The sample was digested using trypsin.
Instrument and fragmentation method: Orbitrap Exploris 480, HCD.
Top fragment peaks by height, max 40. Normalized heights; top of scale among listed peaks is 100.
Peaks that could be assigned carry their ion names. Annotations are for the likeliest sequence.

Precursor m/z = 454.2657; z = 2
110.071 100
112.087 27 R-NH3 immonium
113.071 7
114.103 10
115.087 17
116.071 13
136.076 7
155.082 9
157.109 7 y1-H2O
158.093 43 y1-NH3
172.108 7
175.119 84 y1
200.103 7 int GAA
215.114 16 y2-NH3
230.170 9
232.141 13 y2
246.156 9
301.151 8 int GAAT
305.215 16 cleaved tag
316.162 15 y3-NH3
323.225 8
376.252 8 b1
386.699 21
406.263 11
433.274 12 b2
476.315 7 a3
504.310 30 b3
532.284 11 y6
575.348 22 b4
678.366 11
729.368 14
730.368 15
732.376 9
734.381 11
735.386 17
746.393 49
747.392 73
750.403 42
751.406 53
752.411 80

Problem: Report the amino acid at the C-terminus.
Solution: Arginine, symbol R.

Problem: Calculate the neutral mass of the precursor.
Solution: 906.517 Da, obtained as 2 × (m/z − 1.00728).

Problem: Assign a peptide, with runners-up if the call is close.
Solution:
1) (+304.21)-AGAATGR, 0.99

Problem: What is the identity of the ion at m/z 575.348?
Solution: You are looking at b4 at m/z 575.348, which corresponds to the first 4 residues (AGAA), charge 1+.

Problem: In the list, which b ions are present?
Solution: b1, b2, b3 and b4.

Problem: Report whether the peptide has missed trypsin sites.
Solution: None were missed.